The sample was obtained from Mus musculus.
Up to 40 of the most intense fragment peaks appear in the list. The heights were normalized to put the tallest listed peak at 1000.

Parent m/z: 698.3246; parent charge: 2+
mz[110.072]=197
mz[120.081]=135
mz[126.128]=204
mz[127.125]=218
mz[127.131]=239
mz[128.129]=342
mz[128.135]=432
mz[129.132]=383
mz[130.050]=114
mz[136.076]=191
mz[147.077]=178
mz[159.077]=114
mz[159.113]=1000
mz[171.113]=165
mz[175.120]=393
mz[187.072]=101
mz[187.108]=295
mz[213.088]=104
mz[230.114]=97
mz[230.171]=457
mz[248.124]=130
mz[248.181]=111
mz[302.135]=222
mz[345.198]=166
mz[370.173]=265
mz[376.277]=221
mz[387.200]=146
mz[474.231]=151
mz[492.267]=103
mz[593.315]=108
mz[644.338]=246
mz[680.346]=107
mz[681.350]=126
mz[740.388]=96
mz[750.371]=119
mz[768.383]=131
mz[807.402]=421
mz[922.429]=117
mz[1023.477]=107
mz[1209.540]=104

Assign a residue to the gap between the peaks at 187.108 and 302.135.
Observed 115.027, residue mass 115.027, matched to asparagine (N) with deamidation.

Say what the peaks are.
imm(Y) 136.08
internal N[Deamidated]A-CO 159.08
a2 159.11
internal GL 171.11
y1 175.12
internal N[Deamidated]A 187.07
b2 187.11
internal PD 213.09
b3 302.14
y3-NH3 370.17
y3 387.20
y6 644.34
y7 807.40
y9 1023.48
y11 1209.54

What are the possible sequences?
SVN[Deamidated]ATDYGLSPDR [99%]

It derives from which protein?
Prolyl endopeptidase FAP (Fap, P97321), residues 97 to 109.